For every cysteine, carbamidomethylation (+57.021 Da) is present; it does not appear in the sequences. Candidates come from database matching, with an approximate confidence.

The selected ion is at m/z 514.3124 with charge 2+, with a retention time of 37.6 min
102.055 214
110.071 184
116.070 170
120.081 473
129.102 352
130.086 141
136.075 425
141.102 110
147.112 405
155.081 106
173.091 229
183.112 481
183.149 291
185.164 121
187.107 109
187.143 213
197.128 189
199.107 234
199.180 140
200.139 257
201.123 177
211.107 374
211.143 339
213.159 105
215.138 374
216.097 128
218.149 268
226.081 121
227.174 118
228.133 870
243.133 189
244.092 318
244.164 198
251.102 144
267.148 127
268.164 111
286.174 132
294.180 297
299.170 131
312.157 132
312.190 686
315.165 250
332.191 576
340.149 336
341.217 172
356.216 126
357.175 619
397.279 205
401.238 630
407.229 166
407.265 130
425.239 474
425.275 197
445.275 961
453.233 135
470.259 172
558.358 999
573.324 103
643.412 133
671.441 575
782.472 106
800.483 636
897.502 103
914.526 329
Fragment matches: 147.112 = y1 +K; 218.149 = y2 +A; 332.191 = y3 +N; 445.275 = y4 +L; 558.358 = y5 +I; 671.441 = y6 +L; 800.483 = y7 +E; 914.526 = y8 +N; 228.133 = b2 +LN; 357.175 = b3 +E; 470.259 = b4 +L; 129.102 = y1-H2O; 130.086 = y1-NH3; 201.123 = y2-NH3; 315.165 = y3-NH3; 782.472 = y7-H2O; 897.502 = y8-NH3; 211.107 = b2-NH3; 340.149 = b3-NH3; 453.233 = b4-NH3; 200.139 = a2; 199.180 = internal LI-CO; 215.138 = internal EL-CO; 216.097 = internal NE-CO; 226.081 = internal NE-H2O; 227.174 = internal LI; 243.133 = internal EL; 244.092 = internal NE; 299.170 = internal LNA; 341.217 = internal ILN; 356.216 = internal ELI; 102.055 = imm E
Hits: {"LNELILNAK": "99%"}
Chemical formula: C46H82N12O14
Share of listed intensity explained: 58%

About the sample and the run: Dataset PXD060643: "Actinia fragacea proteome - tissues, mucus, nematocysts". Derived from Actinia fragacea. Experimental condition: extract: SDT buffer protein extract, trypsin digest. Cleavage enzyme: trypsin. These spectra were measured on Q Exactive HF.